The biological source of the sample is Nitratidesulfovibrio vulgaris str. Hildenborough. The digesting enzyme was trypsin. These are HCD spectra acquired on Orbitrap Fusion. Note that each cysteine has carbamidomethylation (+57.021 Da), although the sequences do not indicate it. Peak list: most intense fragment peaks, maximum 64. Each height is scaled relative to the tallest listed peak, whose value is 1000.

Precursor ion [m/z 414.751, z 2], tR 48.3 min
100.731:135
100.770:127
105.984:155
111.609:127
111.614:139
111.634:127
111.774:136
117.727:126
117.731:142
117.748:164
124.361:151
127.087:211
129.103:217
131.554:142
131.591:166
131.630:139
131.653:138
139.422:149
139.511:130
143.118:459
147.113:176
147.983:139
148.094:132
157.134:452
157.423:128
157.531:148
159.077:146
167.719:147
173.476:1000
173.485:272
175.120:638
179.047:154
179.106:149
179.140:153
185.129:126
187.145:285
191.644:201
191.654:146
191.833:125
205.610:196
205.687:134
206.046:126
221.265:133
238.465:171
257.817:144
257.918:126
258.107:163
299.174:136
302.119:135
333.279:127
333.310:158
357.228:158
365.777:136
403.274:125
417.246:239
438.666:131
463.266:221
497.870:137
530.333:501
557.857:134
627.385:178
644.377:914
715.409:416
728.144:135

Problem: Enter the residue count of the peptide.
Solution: Residue count: 7.

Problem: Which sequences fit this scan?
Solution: LANLLER
How sure: fairly high, 95%

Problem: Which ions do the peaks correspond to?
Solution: 175.120 = y1 | 417.246 = y3 | 530.333 = y4 | 644.377 = y5 | 715.409 = y6 | 185.129 = b2 | 299.174 = b3 | 157.134 = a2

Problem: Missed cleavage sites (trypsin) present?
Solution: No missed sites.

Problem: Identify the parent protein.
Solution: DNA 3'-5' helicase (DVU_0156, Q72FQ7), residues 41 to 47.

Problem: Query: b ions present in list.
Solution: b2 and b3.

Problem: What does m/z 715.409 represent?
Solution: m/z 715.409 is due to y6, that is, the last 6 residues (ANLLER), charge 1+.